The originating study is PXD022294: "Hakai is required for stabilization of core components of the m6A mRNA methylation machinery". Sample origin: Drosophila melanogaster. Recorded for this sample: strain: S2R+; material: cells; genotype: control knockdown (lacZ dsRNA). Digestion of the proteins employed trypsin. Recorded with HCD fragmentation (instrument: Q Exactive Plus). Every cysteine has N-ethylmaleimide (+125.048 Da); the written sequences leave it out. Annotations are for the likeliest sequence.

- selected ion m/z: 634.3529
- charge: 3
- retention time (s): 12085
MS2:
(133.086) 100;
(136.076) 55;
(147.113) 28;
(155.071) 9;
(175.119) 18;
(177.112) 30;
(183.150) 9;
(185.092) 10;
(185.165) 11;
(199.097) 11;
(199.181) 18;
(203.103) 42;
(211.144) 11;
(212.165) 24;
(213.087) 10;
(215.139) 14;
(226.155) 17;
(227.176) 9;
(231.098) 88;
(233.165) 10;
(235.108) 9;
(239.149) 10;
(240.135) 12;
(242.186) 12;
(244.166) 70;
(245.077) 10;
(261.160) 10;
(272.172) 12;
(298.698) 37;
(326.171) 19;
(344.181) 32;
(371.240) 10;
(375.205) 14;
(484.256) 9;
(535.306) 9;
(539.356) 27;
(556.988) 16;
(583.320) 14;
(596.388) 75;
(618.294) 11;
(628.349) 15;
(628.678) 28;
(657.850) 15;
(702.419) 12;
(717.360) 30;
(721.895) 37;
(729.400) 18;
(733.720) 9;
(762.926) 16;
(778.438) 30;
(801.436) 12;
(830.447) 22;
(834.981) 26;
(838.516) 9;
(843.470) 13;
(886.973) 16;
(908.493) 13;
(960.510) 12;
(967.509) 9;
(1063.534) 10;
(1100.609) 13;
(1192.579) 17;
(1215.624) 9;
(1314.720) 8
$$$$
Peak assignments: y1 = 175.119, y2 = 272.172, y5++ = 298.698, internal LET-H2O = 326.171, internal LET = 344.181, y3 = 371.240, y5 = 596.388, precursor-H2O+++ = 628.349, precursor-NH3+++ = 628.678, b7 = 801.436, y7 = 838.516, y15++ = 886.973, b9 = 1063.534, y9 = 1100.609, b10 = 1192.579
Best hit: KSELETIFDELPKVPR (confidence 99%)
Modifications: none | Molecular formula: C86H141N21O27 | Calculated mass: 1900.0306 Da | Precursor error: +3.3 ppm | Explained intensity: 24% | Backbone bonds with an ion: 8 of 15 | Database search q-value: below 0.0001 | Order taken from the database: S2-I7, F8-D9, P12-K13